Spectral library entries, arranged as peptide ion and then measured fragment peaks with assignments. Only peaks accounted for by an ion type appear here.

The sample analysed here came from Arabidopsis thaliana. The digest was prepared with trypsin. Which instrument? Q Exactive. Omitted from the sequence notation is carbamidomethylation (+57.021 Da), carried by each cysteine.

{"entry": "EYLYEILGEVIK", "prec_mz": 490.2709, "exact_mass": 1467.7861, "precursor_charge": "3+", "peakList": [[129.103,16,"y1-H2O"],[130.087,14,"y1-NH3"],[136.076,74,"immonium Y"],[147.113,29,"y1"],[171.114,10,"internal LG"],[187.072,18,"internal GE"],[201.124,4,"internal EV-CO"],[229.120,5,"internal EV"],[242.187,4,"y2-H2O"],[249.161,17,"internal YL-CO"],[260.198,26,"y2"],[265.120,27,"a2"],[277.157,17,"internal YL"],[286.141,43,"internal GEV"],[293.114,63,"b2"],[300.157,21,"internal LGE"],[359.267,14,"y3"],[388.188,21,"b3-H2O"],[399.226,22,"internal LGEV"],[406.200,37,"b3"],[488.313,4,"y4"],[545.332,100,"y5"],[551.249,9,"b4-H2O"],[658.417,62,"y6"],[698.304,4,"b5"],[771.503,5,"y7"]]}
Confidence in the match: very high

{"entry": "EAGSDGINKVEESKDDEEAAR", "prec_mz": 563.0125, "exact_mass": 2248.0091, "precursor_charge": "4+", "peakList": [[145.062,18,"internal GS"],[173.093,34,"a2"],[175.120,22,"y1"],[183.077,73,"b2-H2O"],[216.135,16,"internal SK"],[243.146,23,"internal NK"],[317.195,25,"y3"],[327.129,12,"b4-H2O"],[446.240,32,"y4"],[467.219,15,"y8++"],[510.737,35,"y9++"],[540.595,19,"y14+++"],[566.254,39,"y10-H2O++"],[575.279,46,"y5"],[597.294,49,"y16+++"],[630.775,39,"y11-H2O++"],[635.637,27,"y17+++"],[639.781,38,"y11++"],[683.655,20,"y19+++"],[689.313,44,"y12++"],[690.309,55,"y6"],[753.368,23,"y13++"],[805.336,100,"y7"],[810.386,32,"y14++"],[933.426,14,"y8"],[1020.462,19,"y9"],[1149.501,13,"y10"],[1278.543,15,"y11"]]}
Confidence in the match: very high

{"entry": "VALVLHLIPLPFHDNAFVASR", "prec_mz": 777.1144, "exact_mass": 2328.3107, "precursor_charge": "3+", "peakList": [[120.082,100,"immonium F"],[171.114,35,"b2"],[175.120,38,"y1"],[183.150,26,"internal IP-CO"],[211.145,22,"internal IP"],[251.151,54,"internal LH"],[284.198,57,"b3"],[364.236,53,"internal LHL"],[383.267,22,"b4"],[508.753,60,"y9++"],[630.814,83,"y11++"],[633.417,29,"b6"],[735.885,44,"y13++"],[746.498,42,"b7"],[764.414,45,"y7"],[792.421,22,"y14++"],[792.924,32,"y14++ isotope"],[859.583,43,"b8"],[879.437,65,"y8"],[1016.500,40,"y9"],[1163.565,21,"y10"],[1260.619,59,"y11"],[1470.761,81,"y13"]]}
Confidence in the match: very high